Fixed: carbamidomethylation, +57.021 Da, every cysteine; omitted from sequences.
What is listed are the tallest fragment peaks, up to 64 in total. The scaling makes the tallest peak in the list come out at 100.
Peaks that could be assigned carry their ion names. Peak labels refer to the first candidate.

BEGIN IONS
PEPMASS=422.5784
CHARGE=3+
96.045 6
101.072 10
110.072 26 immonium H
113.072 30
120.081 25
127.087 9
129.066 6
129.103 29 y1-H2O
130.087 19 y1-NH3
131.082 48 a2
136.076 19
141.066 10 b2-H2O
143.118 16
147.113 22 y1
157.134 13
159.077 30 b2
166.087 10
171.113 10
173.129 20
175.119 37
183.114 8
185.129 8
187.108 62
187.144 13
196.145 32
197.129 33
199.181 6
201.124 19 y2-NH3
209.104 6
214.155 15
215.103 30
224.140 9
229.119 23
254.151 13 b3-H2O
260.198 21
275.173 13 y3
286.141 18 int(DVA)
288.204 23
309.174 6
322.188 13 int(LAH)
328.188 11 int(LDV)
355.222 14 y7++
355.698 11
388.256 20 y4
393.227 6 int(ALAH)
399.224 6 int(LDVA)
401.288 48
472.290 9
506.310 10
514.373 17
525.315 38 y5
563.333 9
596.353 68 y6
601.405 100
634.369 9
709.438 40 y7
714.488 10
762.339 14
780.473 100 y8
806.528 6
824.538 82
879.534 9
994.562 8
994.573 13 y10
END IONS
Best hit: GTLDVALAHLGAK
Estimated probability: 0.99
Modifications: none
Elemental formula: C56H96N16O17
Precursor error: -0.4 ppm
Species: Enterobacter cloacae
Precursor neutral mass: 1264.713 Da
Order not shown by the fragments: G1-T2, D4-V5, G11-A12

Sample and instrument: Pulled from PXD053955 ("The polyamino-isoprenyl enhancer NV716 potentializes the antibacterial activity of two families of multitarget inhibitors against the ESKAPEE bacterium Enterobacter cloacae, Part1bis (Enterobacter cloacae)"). Origin (species): Enterobacter cloacae. Sample details: strain: ATCC 23355; material: cell lysate; extract: streptavidin enrichment of click-labelled proteins. The sample was digested using trypsin. Note that the instrument was Q Exactive Plus. The peak lists were processed by MaxQuant, which moves fragments of known charge to their 1+ m/z.